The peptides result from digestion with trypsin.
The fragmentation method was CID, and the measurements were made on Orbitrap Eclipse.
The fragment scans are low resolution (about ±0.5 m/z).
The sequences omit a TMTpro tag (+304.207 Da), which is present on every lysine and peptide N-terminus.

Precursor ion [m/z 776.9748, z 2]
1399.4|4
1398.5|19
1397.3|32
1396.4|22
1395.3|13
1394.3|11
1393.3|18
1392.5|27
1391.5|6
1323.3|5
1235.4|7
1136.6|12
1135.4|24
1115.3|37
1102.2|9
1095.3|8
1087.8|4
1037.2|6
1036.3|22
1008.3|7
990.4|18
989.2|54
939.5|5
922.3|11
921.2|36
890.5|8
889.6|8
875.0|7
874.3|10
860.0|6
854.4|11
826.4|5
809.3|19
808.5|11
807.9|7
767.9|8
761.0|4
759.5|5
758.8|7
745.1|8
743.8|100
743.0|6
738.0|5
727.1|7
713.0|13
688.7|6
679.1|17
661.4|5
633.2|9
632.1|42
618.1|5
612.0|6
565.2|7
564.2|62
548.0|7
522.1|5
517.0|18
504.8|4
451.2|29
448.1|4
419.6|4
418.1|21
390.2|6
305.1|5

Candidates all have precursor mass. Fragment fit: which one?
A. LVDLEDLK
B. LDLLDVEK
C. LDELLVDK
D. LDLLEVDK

A, which is LVDLEDLK.

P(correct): 0.99
Ions assigned:
564.2,y2
989.2,b6
632.1,b3
921.2,y5
451.2,y1
1135.4,y7
1036.3,y6
418.1,b1
990.4,b6 isotope
517.0,b2
679.1,y3
922.3,y5 isotope
808.5,y4
874.3,b5
633.2,b3 isotope
1102.2,b7
767.9,prec-H2O++
727.1,b4-H2O
565.2,y2 isotope
1037.2,y6 isotope
390.2,a1